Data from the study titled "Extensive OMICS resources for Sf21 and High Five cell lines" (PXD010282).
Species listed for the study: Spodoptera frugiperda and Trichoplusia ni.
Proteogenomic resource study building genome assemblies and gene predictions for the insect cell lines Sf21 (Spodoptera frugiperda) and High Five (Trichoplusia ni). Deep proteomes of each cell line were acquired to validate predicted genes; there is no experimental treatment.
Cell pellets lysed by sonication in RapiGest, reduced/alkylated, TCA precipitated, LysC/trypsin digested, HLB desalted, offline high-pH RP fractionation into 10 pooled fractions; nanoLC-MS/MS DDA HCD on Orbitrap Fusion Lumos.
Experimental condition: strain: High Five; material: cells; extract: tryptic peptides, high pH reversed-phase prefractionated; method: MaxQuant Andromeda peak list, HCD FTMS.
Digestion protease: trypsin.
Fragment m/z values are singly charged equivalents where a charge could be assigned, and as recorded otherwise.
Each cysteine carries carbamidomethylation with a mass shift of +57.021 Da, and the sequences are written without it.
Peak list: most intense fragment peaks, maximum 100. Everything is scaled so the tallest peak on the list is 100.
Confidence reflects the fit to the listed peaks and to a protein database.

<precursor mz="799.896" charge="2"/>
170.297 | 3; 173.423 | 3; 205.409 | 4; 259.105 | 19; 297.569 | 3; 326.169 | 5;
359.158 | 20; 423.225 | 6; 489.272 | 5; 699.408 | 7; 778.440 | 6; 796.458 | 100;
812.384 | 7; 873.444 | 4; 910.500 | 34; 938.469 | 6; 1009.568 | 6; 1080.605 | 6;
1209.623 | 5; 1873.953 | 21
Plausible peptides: {"SGNMEAVNPPLDLNK": "99%"}
Modifications: none
Chemical formula: C67H111N19O24S
From protein: Telomere-associated protein RIF1 (LOC113505627, A0A7E5WTS0)
Position in protein: 1084-1098
Species: Trichoplusia ni
Observed mass: 1597.777 Da
Order not fixed by the main ion series: S1-N3, M4-E5, P10-L11, D12-K15
Peak labels: 259.11: b3, 326.17: int(PLD), 423.23: int(PPLD), 489.27: y4, 699.41: y6, 778.44: y7-H2O, 796.46: y7, 910.50: y8, 1009.57: y9, 1080.61: y10